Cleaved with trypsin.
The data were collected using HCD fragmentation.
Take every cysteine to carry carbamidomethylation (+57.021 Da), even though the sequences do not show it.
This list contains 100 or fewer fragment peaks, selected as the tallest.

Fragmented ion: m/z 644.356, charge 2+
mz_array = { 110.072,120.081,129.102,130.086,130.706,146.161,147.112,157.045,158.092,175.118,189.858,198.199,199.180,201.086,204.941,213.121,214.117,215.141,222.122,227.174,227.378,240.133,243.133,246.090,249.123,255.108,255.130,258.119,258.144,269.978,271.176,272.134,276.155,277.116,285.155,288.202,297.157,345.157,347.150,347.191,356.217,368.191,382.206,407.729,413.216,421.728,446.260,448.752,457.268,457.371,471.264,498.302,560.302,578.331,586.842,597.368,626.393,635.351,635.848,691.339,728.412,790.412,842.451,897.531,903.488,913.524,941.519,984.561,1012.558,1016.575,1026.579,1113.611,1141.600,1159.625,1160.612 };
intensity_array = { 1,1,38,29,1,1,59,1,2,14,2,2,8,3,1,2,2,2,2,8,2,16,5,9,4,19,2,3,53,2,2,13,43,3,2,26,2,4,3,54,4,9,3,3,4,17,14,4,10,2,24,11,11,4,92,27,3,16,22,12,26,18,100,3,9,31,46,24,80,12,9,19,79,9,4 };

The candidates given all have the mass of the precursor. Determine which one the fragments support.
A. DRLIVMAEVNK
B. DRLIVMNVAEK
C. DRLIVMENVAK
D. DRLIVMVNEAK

DRLIVMNVAEK (B). Matched fragment ions of the b and y series: 12 for A, 20 for B, 12 for C and 15 for D.

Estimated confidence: 0.99
Explained peaks:
129.102	y1-H2O
130.086	y1-NH3
147.112	y1
199.180	int LI-CO
201.086	int AE
214.117	int NV
227.174	int LI
246.090	int MN
255.108	b2-NH3
258.144	y2-H2O
272.134	b2
276.155	y2
285.155	int NVA
345.157	int VMN
347.191	y3
368.191	b3-NH3
413.216	b7-NH3++
421.728	b7++
446.260	y4
471.264	b8++
498.302	b4
560.302	y5
578.331	y10-NH3++
586.842	y10++
597.368	b5
635.351	precursor-H2O++
635.848	precursor-NH3++
691.339	y6
728.412	b6
790.412	y7
842.451	b7
903.488	y8
913.524	a8
941.519	b8
984.561	a9
1012.558	b9
1016.575	y9
1113.611	a10
1141.600	b10